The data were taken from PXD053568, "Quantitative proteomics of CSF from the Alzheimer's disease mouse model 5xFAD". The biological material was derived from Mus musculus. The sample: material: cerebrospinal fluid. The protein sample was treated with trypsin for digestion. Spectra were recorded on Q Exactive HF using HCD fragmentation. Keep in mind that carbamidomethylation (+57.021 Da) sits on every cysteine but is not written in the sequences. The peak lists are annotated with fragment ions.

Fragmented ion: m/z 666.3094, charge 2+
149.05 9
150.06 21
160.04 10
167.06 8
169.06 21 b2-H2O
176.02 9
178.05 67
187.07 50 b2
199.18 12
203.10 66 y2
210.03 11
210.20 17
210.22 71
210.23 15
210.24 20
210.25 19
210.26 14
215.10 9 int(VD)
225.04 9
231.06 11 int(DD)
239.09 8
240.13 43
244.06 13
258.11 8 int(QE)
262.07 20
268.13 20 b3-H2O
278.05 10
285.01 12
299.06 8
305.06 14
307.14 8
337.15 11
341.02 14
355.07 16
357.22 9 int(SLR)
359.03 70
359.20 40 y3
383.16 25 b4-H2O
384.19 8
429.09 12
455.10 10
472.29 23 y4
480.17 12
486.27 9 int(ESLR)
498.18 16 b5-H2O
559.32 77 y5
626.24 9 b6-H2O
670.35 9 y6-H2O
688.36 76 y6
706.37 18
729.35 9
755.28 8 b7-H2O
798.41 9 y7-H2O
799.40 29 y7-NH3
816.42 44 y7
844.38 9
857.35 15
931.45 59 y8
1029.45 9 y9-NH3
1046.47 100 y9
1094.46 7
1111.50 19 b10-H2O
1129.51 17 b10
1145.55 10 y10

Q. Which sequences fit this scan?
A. EGVDDQESLRPS
Confidence: near certain
Other contenders: none close

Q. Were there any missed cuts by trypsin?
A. None.

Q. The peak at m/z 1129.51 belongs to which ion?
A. Ion: b10. m/z: 1129.51. Corresponds to the first 10 residues (EGVDDQESLR), charge 1+.

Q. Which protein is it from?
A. Secretogranin-1 (Chgb, P16014), residues 131 to 142.